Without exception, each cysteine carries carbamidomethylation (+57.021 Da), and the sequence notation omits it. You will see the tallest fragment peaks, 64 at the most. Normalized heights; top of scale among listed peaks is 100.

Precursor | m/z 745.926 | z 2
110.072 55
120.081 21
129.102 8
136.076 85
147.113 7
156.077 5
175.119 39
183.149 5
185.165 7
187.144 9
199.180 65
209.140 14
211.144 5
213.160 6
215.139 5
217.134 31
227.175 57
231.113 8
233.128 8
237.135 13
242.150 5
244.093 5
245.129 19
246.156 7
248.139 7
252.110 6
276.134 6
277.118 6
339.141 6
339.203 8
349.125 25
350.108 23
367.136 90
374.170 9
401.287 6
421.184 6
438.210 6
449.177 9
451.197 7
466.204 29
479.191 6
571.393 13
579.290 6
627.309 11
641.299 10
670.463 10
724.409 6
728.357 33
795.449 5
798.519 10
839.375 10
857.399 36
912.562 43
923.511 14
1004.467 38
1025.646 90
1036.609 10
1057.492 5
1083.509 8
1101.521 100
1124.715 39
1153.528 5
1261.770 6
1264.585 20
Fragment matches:
ion	m/z
y1	175.12
y3	401.29
y5	571.39
y6	670.46
y7	798.52
y8	912.56
y9	1025.65
y10	1124.72
y11	1261.77
b3	367.14
b4	466.20
b5	579.29
b3-H2O	349.13
b3-NH3	350.11
b4-NH3	449.18
a3	339.14
a4	438.21
imm(H)	110.07
Shortlist: {"DNHVINQVGILLR": "confident"}
Modified residues: none | Molecular formula: C65H111N21O19 | Monoisotopic mass: 1489.8365 Da | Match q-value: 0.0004 | Precursor neutral mass: 1489.837 Da

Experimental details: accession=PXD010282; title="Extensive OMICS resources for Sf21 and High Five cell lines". Species in the dataset: Spodoptera frugiperda and Trichoplusia ni. Sample conditions: strain: Sf21; material: cells; extract: tryptic peptides, high pH reversed-phase prefractionated; method: MaxQuant Andromeda peak list, HCD FTMS. The sample was digested using trypsin. Fragments with a clear isotope pattern were recalculated as singly charged ions.